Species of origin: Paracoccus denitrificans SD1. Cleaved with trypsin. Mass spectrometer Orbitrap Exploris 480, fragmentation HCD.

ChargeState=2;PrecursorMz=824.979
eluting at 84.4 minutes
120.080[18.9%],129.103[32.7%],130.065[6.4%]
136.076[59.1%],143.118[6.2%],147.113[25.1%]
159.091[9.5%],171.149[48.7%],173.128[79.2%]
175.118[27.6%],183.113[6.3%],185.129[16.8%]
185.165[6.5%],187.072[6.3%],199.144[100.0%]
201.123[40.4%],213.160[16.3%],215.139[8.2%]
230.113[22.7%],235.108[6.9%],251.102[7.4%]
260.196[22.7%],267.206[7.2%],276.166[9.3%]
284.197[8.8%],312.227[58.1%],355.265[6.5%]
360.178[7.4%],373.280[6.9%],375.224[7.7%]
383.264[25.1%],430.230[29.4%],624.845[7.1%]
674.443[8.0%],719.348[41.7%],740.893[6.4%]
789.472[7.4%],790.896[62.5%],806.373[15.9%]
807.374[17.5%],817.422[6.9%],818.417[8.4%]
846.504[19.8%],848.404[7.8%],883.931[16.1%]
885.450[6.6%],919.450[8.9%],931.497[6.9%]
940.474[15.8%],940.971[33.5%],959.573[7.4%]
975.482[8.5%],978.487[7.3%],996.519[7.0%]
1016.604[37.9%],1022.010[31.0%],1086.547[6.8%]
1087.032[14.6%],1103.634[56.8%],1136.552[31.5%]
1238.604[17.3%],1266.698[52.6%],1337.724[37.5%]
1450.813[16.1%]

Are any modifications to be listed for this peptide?
Modifications to report: none.

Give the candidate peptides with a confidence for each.
VVLAYSGGLDTSIILK
Probability: 99%

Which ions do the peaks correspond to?
129.103 y1-H2O | 136.076 imm Y | 147.113 y1 | 171.149 a2 | 173.128 int SI-CO | 183.113 int SI-H2O | 185.129 int LA | 185.165 int VL-CO | 199.144 b2 | 201.123 int SI | 213.160 int VL | 235.108 int AY | 251.102 int YS | 260.196 y2 | 284.197 int VLA | 312.227 b3 | 373.280 y3 | 383.264 b4 | 624.845 y12-H2O²⁺ | 674.443 y6 | 789.472 y7 | 959.573 y9 | 1016.604 y10 | 1103.634 y11 | 1266.698 y12 | 1337.724 y13 | 1450.813 y14

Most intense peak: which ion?
m/z: 199.144 | Ion: b2 | Description: the first 2 residues (VV), charge 1+

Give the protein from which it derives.
Argininosuccinate synthase (argG, A1AZB7), residues 8 to 23.

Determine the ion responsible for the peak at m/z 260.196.
The peak at m/z 260.196 is assigned to y2, which represents the last 2 residues (LK), charge 1+.

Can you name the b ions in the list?
b2, b3 and b4.